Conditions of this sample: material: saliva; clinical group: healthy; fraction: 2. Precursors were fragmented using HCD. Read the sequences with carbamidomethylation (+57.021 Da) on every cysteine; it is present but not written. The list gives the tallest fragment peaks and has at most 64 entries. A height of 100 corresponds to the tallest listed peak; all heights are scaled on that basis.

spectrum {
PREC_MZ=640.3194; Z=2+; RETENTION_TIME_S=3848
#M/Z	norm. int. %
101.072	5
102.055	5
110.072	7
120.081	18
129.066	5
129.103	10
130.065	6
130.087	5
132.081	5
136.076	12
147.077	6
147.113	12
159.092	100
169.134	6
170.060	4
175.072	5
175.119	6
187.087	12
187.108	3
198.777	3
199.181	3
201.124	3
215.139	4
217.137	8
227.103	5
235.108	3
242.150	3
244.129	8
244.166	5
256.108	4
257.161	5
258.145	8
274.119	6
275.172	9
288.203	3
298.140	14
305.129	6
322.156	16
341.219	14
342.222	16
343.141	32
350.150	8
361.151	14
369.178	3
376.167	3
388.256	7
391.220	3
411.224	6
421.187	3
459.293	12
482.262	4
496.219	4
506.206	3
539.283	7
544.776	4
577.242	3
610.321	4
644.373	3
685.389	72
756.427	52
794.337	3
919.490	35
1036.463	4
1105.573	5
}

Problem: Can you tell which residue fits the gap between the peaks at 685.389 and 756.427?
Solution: The gap comes to 71.038. The residue that fits is alanine (A), residue mass 71.037.

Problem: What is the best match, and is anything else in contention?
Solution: SSWYAPEALQK (very high, 99%)

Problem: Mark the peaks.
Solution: Q immonium = 101.072; E immonium = 102.055; y1-H2O = 129.103; y1-NH3 = 130.087; Y immonium = 136.076; a2 = 147.077; y1 = 147.113; W immonium = 159.092; b2 = 175.072; int(PE) = 227.103; int(YA) = 235.108; int(LQ) = 242.150; int(SW-H2O) = 256.108; y2-H2O = 257.161; y2-NH3 = 258.145; int(SW) = 274.119; y2 = 275.172; int(APE) = 298.140; int(WY-CO) = 322.156; b3-H2O = 343.141; int(WY) = 350.150; b3 = 361.151; int(APEA) = 369.178; y3 = 388.256; int(PEAL) = 411.224; int(WYA) = 421.187; y4 = 459.293; b4-H2O = 506.206; int(PEALQ) = 539.283; y9-NH3++ = 544.776; b5-H2O = 577.242; y6 = 685.389; y7 = 756.427; y8 = 919.490; y9 = 1105.573